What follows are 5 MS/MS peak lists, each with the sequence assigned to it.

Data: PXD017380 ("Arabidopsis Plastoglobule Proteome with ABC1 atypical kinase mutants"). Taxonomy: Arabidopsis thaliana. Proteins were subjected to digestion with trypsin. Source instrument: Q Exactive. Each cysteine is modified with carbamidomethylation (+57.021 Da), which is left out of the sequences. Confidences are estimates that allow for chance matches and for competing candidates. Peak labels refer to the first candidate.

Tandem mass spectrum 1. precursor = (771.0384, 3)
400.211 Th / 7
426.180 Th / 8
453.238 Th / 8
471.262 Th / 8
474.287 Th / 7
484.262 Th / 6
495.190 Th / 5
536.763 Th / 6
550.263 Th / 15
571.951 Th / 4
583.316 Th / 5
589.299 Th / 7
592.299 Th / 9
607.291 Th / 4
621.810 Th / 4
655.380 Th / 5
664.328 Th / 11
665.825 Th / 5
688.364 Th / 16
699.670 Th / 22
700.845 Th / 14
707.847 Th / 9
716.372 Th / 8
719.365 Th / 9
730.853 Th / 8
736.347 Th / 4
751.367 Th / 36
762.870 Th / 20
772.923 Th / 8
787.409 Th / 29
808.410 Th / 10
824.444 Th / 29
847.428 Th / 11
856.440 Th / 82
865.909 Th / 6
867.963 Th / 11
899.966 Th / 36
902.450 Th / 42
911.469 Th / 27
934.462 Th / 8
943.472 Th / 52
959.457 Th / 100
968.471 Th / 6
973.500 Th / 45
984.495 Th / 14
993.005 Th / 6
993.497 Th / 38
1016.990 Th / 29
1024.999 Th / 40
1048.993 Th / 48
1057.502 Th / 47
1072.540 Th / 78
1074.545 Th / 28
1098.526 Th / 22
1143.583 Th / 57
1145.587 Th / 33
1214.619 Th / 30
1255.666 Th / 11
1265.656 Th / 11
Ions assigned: 1057.502: y9 | 621.810: y11^2 +GK | 700.845: y13^2 +AS | 751.367: y14^2 +T | 856.440: y16^2 +PL | 899.966: y17^2 +S | 943.472: y18^2 +S | 1024.999: y19^2 +Y | 1098.526: y20^2 +F | 993.497: y9-CH4SO | 1265.656: y12-CH4SO | 719.365: y14-CH4SO^2 | 824.444: y16-CH4SO^2 | 847.428: y16-H2O^2 | 911.469: y18-CH4SO^2 | 934.462: y18-H2O^2 | 993.005: y19-CH4SO^2 | 495.190: b4-H2O | 736.347: b14-NH3^2
Call: DFYSSPLTASGKPHDETM[+15.9949]LAK (90%)
Elemental formula: C101H155N25O35S; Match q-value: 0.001; Order not fixed by the main ion series: P6-L7, A9-S10, G11-K12, P13-K21

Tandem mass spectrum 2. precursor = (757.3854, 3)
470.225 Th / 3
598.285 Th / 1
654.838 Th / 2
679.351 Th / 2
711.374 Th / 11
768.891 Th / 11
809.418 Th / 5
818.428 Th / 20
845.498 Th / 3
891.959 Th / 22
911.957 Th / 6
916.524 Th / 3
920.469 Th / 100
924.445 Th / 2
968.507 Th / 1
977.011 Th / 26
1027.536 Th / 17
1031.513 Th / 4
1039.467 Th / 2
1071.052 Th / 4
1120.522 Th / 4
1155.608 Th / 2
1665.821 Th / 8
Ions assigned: 809.418: y6 | 924.445: y7 +D | 1039.467: y8 +D | 598.285: y9^2 +R | 654.838: y10^2 +L | 711.374: y11^2 +L | 768.891: y12^2 +D | 818.428: y13^2 +V | 891.959: y14^2 +F | 920.469: y15^2 +G | 977.011: y16^2 +L | 1027.536: y17^2 +T | 1071.052: y18^2 +S | 911.957: y15-NH3^2 | 968.507: y16-NH3^2 | 470.225: b5-H2O
Call: ESTLGFVDLLRDDYVEKDR (99%)
Elemental formula: C99H156N26O35; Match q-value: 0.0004; Species: Arabidopsis thaliana; Order not fixed by the main ion series: Y14-R19

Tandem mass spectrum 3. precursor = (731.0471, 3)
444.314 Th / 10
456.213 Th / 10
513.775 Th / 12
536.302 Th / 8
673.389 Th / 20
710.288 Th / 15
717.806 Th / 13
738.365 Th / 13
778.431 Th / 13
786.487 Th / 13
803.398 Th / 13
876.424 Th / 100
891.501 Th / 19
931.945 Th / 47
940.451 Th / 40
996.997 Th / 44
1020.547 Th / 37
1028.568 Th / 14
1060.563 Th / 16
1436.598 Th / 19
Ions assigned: 444.314: y4 | 891.501: y8 | 1028.568: y9 +H | 738.365: y13^2 | 876.424: y15^2 +FE | 940.451: y16^2 +Q | 996.997: y17^2 +I | 931.945: y16-NH3^2
Call: VVIQFEDFANHNAFDLLAK (90%)
Elemental formula: C102H151N25O29; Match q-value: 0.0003; Order not fixed by the main ion series: F5-E6, D7-N10, N12-D15, L16-K19

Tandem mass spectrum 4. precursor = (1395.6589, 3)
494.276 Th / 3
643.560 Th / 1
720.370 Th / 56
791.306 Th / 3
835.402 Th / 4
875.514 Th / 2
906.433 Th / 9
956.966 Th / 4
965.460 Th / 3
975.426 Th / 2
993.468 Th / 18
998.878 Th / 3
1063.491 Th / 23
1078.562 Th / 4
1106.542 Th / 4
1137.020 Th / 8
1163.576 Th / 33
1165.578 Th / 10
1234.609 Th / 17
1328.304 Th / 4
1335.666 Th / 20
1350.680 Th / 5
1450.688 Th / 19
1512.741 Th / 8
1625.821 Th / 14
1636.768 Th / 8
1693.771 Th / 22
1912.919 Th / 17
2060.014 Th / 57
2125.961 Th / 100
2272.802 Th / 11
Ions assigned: 494.276: y4 | 720.370: y6 +PE | 835.402: y7 +D | 906.433: y8 +A | 993.468: y9 +S | 1106.542: y10 +L | 1163.576: y11 +G | 1234.609: y12 +A | 1335.666: y13 +T | 1450.688: y14 +D | 1636.768: y15 +W | 1693.771: y16 +G | 2125.961: y20 | 1063.491: y20^2 | 1137.020: y21^2 +F | 1078.562: b10 | 1165.578: b11 +S | 1512.741: b14 +PSY | 1625.821: b15 +L | 1912.919: b18 +TGE | 956.966: b18^2 | 2060.014: b19 +F
Call: VKYLGPFSGESPSYLTGEFPGDYGWDTAGLSADPETFAR (90%)
Elemental formula: C192H270N44O62; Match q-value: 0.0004; Order not fixed by the main ion series: V1-E10, P12-Y14, T16-E18, P20-Y23, P34-E35, T36-R39

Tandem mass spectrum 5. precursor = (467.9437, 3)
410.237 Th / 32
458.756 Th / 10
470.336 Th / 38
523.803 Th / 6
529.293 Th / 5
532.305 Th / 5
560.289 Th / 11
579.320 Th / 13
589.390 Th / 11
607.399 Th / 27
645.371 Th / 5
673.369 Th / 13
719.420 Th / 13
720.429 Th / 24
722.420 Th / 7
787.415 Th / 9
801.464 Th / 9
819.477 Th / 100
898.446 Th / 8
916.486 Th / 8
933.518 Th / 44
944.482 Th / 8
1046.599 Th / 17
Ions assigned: 470.336: y4 | 607.399: y5 +H | 722.420: y6 +D | 819.477: y7 +P | 410.237: y7^2 | 933.518: y8 +N | 1046.599: y9 +I | 523.803: y9^2 | 801.464: y7-H2O | 916.486: y8-NH3 | 458.756: y8-NH3^2 | 579.320: y10-H2O^2 | 673.369: int PDHPII
Call: ILEINPDHPIIK (99%)
Elemental formula: C65H108N16O18; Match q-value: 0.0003; Order not fixed by the main ion series: I1-E3, P9-K12